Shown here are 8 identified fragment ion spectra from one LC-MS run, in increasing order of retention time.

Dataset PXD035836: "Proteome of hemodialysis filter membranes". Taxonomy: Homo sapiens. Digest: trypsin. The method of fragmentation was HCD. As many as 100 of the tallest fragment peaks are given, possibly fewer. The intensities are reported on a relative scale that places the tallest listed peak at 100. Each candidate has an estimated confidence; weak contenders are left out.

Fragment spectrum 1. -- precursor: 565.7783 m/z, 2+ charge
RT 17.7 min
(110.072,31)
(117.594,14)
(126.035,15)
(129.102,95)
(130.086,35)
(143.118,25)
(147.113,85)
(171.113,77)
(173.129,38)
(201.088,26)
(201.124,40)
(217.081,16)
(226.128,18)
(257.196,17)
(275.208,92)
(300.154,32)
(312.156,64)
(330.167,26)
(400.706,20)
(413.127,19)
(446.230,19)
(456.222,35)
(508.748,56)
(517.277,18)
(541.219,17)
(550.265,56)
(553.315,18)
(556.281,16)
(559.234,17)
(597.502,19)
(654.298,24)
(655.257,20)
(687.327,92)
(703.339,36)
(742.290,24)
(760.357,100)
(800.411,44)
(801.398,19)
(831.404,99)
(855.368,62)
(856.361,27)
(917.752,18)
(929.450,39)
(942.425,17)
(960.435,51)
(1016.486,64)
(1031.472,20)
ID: VAEAGGEASSPR (prob. 99%)
Theoretical neutral mass: 1129.5364 Da; Order taken from the database: G6-E7, S9-R12
Explained peaks: a2 = 143.118 | b2 = 171.113 | b3 = 300.154 | y4 = 446.230 | y5 = 517.277 | y7 = 703.339 | y8 = 760.357 | y9 = 831.404 | y10-18 = 942.425 | y10 = 960.435 | y11 = 1031.472

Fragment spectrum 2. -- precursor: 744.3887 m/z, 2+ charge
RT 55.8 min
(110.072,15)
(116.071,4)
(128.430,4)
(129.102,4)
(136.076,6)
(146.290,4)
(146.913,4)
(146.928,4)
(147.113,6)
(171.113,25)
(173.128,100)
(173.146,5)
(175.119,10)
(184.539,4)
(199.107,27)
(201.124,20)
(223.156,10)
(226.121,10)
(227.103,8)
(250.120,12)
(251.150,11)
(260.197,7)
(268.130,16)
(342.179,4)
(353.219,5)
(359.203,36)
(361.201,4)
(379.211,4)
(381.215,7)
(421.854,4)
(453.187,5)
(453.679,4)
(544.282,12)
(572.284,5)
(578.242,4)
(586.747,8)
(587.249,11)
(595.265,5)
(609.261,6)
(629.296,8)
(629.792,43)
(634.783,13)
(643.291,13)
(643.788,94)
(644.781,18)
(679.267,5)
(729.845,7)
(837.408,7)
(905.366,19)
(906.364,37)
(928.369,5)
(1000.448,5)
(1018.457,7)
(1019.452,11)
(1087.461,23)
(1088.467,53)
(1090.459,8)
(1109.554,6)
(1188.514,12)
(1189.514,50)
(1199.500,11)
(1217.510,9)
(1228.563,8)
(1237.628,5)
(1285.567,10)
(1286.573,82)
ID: HLQAGMQAYIDIK (prob. 90%)
Theoretical neutral mass: 1486.7602 Da; Order taken from the database: H1-L2, A4-A8, I10-D11
Explained peaks: imm H = 110.072 | y1-18 = 129.102 | imm Y = 136.076 | y1 = 147.113 | a2 = 223.156 | b2 = 251.150 | y2 = 260.197 | b3-18 = 361.201 | b3 = 379.211 | b8 = 837.408 | b9 = 1000.448 | y10 = 1109.554 | b11 = 1228.563 | y11 = 1237.628

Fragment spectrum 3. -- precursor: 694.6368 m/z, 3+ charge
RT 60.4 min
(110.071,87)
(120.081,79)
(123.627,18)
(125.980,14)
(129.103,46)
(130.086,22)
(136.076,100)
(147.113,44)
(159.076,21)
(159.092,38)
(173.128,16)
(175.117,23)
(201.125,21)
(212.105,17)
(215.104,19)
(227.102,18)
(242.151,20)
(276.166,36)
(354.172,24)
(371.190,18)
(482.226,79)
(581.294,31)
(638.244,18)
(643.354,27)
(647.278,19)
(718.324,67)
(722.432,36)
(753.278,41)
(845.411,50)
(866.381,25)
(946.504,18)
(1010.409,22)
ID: C(cam)PELFAPEQGSLDC(cam)SDTR (prob. 90%)
Theoretical neutral mass: 2080.8830 Da; Order taken from the database: C1-F5, P7-Q9, G10-S11, C14-D16
Explained peaks: imm F = 120.081 | y1 = 175.117 | y2 = 276.166 | y5 = 638.244 | b5 = 647.278 | b6 = 718.324 | y6 = 753.278 | y7 = 866.381 | y9 = 1010.409

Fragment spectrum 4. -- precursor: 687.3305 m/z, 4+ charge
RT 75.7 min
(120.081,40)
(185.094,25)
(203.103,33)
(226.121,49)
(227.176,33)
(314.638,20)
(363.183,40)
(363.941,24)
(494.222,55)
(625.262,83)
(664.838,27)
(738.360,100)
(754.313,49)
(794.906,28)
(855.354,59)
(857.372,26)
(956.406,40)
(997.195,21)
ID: REGLLHSSHISEELTTTTEMMMGR (prob. 90%)
Theoretical neutral mass: 2745.2884 Da; Order taken from the database: R1-E13, M22-R24
Explained peaks: int TT-18 = 185.094 | int TT = 203.103 | int LL = 227.176 | y3 = 363.183 | y4 = 494.222 | y5 = 625.262 | b12-18(2+) = 664.838 | b13(2+) = 738.360 | y6 = 754.313 | b14(2+) = 794.906 | y7 = 855.354 | y8 = 956.406

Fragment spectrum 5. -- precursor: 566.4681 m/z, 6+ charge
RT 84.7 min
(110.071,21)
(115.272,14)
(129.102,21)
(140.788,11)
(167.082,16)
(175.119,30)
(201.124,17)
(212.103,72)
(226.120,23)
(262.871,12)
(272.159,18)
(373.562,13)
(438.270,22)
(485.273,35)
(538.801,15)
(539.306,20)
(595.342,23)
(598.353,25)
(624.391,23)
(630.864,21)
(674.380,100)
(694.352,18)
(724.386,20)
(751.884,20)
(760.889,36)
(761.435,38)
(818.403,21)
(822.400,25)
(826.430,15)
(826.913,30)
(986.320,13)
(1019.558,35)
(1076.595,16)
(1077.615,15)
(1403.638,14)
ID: KVADALTNAVAHVDDMPNALSALSDLHAHKLR (prob. 90%)
Theoretical neutral mass: 3392.7623 Da; Order taken from the database: K1-A5, T7-D15, M16-L20, S24-H27, A28-L31
Explained peaks: imm H = 110.071 | y1 = 175.119 | int LS = 201.124 | int PN = 212.103 | int ALS = 272.159 | b5 = 485.273 | y9(2+) = 538.801 | y9(2+) isotope = 539.306 | y10(2+) = 595.342 | b6 = 598.353 | y5 = 624.391 | y11(2+) = 630.864 | y12(2+) = 674.380 | b15-18(2+) = 751.884 | b15(2+) = 760.889 | y9 = 1076.595

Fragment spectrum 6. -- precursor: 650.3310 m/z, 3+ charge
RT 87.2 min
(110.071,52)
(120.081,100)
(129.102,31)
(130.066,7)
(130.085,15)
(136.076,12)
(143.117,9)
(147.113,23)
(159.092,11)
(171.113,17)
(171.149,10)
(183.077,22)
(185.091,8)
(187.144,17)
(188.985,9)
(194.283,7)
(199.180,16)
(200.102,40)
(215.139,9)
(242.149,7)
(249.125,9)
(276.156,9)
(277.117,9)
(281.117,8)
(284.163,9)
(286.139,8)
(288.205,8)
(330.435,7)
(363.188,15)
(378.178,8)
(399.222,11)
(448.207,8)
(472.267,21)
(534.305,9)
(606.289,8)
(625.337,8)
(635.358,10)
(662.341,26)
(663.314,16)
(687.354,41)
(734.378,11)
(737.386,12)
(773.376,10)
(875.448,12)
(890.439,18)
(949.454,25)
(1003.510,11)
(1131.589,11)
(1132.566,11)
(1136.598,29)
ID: AQFETLQQLVQHYSEK (prob. 99%)
Theoretical neutral mass: 1947.9690 Da; Order taken from the database: A1-Q2, F3-E4, T5-Q7, V10-Q11, H12-Y13
Explained peaks: imm H = 110.071 | imm F = 120.081 | y1-18 = 129.102 | y2-17(2+) = 130.066 | y1-17 = 130.085 | imm Y = 136.076 | y1 = 147.113 | b2-17 = 183.077 | int TL-28 = 187.144 | b2 = 200.102 | int TL = 215.139 | int LQ = 242.149 | int FE-28 = 249.125 | y2 = 276.156 | int FE = 277.117 | y3 = 363.188 | y5 = 663.314 | y12(2+) = 737.386 | y14(2+) = 875.448 | y7 = 890.439 | y8 = 1003.510 | y9 = 1131.589

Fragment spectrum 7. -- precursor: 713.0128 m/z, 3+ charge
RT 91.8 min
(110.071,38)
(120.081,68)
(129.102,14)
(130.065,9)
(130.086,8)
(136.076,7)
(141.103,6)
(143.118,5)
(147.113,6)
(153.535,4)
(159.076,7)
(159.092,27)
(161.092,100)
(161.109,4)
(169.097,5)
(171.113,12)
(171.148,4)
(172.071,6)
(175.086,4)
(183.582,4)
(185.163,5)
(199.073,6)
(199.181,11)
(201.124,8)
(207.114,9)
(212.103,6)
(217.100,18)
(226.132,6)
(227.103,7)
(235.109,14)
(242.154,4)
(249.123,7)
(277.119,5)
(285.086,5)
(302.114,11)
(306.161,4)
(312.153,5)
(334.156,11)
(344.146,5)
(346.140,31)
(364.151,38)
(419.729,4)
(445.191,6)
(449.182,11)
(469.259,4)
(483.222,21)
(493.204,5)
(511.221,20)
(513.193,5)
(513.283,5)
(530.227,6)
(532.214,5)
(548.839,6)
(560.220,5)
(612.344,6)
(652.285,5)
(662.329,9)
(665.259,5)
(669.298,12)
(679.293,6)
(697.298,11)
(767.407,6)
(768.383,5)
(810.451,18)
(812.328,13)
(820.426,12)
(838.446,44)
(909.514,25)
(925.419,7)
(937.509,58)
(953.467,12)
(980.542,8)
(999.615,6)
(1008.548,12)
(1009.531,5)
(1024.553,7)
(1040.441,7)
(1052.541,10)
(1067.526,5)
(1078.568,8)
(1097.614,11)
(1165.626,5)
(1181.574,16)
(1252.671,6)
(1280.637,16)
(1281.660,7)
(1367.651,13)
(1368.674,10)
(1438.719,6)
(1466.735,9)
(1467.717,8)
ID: FSEFWDLDPEVRPTSAVAA (prob. 90%)
Theoretical neutral mass: 2136.0164 Da; Order taken from the database: F1-S2, P9-V17
Explained peaks: imm F = 120.081 | imm W = 159.092 | y2 = 161.092 | a2 = 207.114 | b2-18 = 217.100 | b2 = 235.109 | int DLD = 344.146 | b3-18 = 346.140 | b3 = 364.151 | int FWD = 449.182 | a4 = 483.222 | b4-18 = 493.204 | b4 = 511.221 | int WDLD = 530.227 | b5-18 = 679.293 | b5 = 697.298 | b6 = 812.328 | b7 = 925.419 | b8 = 1040.441 | y11 = 1097.614

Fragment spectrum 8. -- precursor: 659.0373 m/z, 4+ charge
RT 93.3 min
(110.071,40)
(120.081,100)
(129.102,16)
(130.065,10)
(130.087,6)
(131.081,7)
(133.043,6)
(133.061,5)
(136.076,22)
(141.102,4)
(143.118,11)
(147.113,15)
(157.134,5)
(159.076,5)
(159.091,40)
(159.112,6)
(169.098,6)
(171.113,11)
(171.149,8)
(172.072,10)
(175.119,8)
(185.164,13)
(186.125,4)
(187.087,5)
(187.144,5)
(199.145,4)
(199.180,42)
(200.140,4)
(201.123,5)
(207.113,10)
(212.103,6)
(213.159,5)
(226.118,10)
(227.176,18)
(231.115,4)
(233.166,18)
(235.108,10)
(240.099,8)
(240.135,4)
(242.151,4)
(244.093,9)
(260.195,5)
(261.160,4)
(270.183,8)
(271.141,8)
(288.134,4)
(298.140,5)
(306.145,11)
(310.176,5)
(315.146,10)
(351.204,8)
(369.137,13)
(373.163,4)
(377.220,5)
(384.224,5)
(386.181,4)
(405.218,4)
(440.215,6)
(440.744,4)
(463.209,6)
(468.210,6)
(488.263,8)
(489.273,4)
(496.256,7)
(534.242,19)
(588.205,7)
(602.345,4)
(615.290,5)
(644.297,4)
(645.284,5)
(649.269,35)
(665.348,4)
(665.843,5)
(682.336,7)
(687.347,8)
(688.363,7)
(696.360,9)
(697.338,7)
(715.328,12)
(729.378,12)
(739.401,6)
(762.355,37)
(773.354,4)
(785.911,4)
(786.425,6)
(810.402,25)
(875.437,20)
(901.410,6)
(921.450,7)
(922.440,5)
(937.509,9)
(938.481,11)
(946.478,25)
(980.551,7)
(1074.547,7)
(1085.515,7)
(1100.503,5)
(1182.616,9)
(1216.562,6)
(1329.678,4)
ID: DQDNDLNTGNC(cam)AVMFQGAWWYK (prob. 90%)
Theoretical neutral mass: 2632.1111 Da; Order taken from the database: D1-Q2, D3-V13, F15-A18
Explained peaks: imm F = 120.081 | y1-18 = 129.102 | y1-17 = 130.087 | imm C(cam) = 133.043 | imm Y = 136.076 | y1 = 147.113 | imm W = 159.091 | b2 = 244.093 | y2 = 310.176 | int GAW = 315.146 | y3 = 496.256 | y4 = 682.336 | y8 = 1085.515 | y9 = 1216.562